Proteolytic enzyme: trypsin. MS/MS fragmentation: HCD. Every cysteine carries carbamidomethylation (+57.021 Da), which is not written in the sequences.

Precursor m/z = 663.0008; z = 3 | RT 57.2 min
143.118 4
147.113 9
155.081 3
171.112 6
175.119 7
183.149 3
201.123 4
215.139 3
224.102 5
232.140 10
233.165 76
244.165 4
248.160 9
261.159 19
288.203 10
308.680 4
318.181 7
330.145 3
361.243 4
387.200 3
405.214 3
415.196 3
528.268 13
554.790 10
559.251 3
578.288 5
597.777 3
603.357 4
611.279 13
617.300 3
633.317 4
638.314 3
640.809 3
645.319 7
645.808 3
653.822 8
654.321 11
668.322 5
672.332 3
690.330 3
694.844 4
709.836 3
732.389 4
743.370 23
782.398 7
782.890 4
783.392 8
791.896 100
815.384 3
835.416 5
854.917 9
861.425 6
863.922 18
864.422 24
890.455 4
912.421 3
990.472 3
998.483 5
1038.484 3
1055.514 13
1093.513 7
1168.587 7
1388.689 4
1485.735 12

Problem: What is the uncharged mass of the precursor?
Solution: First m/z − 1.00728, then × 3: 1985.981 Da.

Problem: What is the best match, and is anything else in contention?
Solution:
* FIGSPPGYIGHEEGGQLTK (0.99)

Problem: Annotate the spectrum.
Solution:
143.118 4 internal IG-CO
147.113 9 y1
155.081 3 internal PG
171.112 6 internal IG
175.119 7 unassigned
183.149 3 unassigned
201.123 4 unassigned
215.139 3 internal LT
224.102 5 unassigned
232.140 10 unassigned
233.165 76 a2
244.165 4 unassigned
248.160 9 y2
261.159 19 b2
288.203 10 unassigned
308.680 4 unassigned
318.181 7 b3
330.145 3 unassigned
361.243 4 y3
387.200 3 b4-H2O
405.214 3 b4
415.196 3 internal PPGY
528.268 13 unassigned
554.790 10 unassigned
559.251 3 unassigned
578.288 5 unassigned
597.777 3 unassigned
603.357 4 unassigned
611.279 13 unassigned
617.300 3 unassigned
633.317 4 unassigned
638.314 3 unassigned
640.809 3 unassigned
645.319 7 unassigned
645.808 3 unassigned
653.822 8 unassigned
654.321 11 unassigned
668.322 5 unassigned
672.332 3 unassigned
690.330 3 unassigned
694.844 4 y13(2+)
709.836 3 unassigned
732.389 4 y7
743.370 23 y14(2+)
782.398 7 unassigned
782.890 4 y15-H2O(2+)
783.392 8 y15-NH3(2+)
791.896 100 y15(2+)
815.384 3 unassigned
835.416 5 y16(2+)
854.917 9 y17-H2O(2+)
861.425 6 y8
863.922 18 y17(2+)
864.422 24 y17(2+) isotope
890.455 4 unassigned
912.421 3 unassigned
990.472 3 unassigned
998.483 5 y9
1038.484 3 y10-NH3
1055.514 13 y10
1093.513 7 unassigned
1168.587 7 y11
1388.689 4 y13
1485.735 12 y14